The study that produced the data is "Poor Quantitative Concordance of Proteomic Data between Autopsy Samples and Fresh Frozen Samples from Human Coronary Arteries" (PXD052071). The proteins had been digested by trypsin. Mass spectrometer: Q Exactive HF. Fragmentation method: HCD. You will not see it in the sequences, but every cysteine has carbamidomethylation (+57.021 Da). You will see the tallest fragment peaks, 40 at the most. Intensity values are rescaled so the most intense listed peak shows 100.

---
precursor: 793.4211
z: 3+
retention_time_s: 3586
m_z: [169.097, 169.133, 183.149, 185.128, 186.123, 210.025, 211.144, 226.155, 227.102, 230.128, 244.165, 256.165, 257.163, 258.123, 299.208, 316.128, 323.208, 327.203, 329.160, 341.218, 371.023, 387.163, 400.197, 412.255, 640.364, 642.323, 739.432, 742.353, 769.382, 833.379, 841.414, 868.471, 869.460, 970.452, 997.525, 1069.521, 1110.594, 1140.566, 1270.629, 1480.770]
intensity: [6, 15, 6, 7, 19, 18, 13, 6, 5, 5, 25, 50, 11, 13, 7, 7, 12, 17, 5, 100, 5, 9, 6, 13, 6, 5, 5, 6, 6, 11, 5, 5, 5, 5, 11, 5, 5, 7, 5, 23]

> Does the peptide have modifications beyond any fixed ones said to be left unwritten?
The answer is no.

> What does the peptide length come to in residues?
Peptide length = 22 residues.

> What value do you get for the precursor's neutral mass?
Take the m/z, subtract 1.00728, multiply what remains by 3, and you get 2377.241 Da.

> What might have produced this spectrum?
- AAIAWEAGKPLCIEEVEVAPPK [99%]

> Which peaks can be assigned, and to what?
169.097 [int AP], 183.149 [int PL-CO], 185.128 [int AI], 186.123 [int GK], 211.144 [int PL], 226.155 [y2-H2O], 230.128 [int AW-CO], 244.165 [y2], 256.165 [b3], 258.123 [int AW], 299.208 [a4], 316.128 [int WE], 323.208 [y3-H2O], 327.203 [b4], 341.218 [y3], 387.163 [int AWE], 412.255 [y4], 640.364 [y6], 642.323 [b6], 739.432 [y7], 868.471 [y8], 997.525 [y9], 1110.594 [y10], 1270.629 [y11], 1480.770 [y13]

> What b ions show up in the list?
b3, b4 and b6.

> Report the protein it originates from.
All-trans-retinol dehydrogenase [NAD(+)] ADH4 (ADH4, P08319), residues 12 to 33.

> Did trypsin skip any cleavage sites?
Missed cleavages: none.